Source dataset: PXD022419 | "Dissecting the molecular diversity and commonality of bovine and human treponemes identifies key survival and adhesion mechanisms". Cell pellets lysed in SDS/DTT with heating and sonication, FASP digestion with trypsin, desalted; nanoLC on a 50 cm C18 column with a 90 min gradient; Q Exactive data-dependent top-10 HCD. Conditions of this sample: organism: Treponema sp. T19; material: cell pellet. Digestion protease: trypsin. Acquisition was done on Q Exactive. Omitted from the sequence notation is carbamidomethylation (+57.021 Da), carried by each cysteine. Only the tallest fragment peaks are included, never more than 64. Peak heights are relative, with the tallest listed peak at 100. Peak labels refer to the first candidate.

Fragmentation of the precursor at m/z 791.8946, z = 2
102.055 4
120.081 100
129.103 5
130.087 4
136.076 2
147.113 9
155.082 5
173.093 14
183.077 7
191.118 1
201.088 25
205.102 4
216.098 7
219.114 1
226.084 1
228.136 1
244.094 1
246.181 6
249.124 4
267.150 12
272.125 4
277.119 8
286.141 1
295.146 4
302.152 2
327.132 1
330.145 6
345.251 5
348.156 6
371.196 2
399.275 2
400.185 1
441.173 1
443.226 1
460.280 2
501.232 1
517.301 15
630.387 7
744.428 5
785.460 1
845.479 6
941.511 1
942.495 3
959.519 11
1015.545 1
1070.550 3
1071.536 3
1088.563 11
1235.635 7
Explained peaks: 147.113 -> y1 +K, 246.181 -> y2 +V, 345.251 -> y3 +V, 460.280 -> y4 +D, 517.301 -> y5 +G, 630.387 -> y6 +I, 744.428 -> y7 +N, 845.479 -> y8 +T, 959.519 -> y9 +N, 1088.563 -> y10 +E, 1235.635 -> y11 +F, 201.088 -> b2 +EA, 348.156 -> b3 +F, 129.103 -> y1-18, 130.087 -> y1-17, 941.511 -> y9-18, 942.495 -> y9-17, 1070.550 -> y10-18, 1071.536 -> y10-17, 183.077 -> b2-18, 330.145 -> b3-18, 102.055 -> a1, 173.093 -> a2, 191.118 -> internal AF-28, 216.098 -> internal NT, 219.114 -> internal AF, 226.084 -> internal EN-18, 228.136 -> internal NI, 244.094 -> internal EN, 249.124 -> internal FE-28, 267.150 -> internal FF-28, 272.125 -> internal GDV, 277.119 -> internal FE, 286.141 -> internal IGD, 295.146 -> internal FF, 371.196 -> internal GDVV, 400.185 -> internal NIGD, 443.226 -> internal NTNI, 120.081 -> immonium F
Possible sequences:
1. EAFFENTNIGDVVK (almost certain, 99%)
Mods: none; Elemental formula: C71H107N17O24; Calculated mass: 1581.7675 Da; Precursor error: +4.5 ppm; Measured neutral mass: 1581.775 Da